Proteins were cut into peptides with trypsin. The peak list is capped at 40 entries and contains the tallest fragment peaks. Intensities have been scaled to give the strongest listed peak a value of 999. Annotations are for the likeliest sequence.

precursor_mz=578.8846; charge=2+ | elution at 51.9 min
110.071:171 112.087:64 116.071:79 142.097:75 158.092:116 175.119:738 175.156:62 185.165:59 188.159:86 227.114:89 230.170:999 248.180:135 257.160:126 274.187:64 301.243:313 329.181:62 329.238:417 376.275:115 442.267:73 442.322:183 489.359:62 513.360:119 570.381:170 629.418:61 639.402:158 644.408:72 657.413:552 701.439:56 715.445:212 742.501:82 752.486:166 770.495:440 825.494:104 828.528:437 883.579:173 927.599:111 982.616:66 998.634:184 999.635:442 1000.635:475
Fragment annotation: 175.119 is y1+ +R, 274.187 is y2+ +V, 644.408 is y6+, 715.445 is y7+ +A, 828.528 is y8+ +L, 329.238 is b1+ +(tmt)-V, 442.322 is b2+ +L, 513.360 is b3+ +A, 570.381 is b4+ +G, 657.413 is b5+ +S, 770.495 is b6+ +I, 883.579 is b7+ +I, 158.092 is y1-NH3+, 257.160 is y2-NH3+, 639.402 is b5-H2O+, 752.486 is b6-H2O+, 301.243 is a1+, 629.418 is a5+, 742.501 is a6+, 329.181 is internal LAGS, 112.087 is immonium R-NH3, 230.170 is tag ion
ID: (tmt)-VLAGSIIVR (99%)
Mods: a TMT 6/10/11-plex tag on the N-terminus
Precursor error: +0.4 ppm
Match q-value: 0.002
Order not fixed by the main ion series: none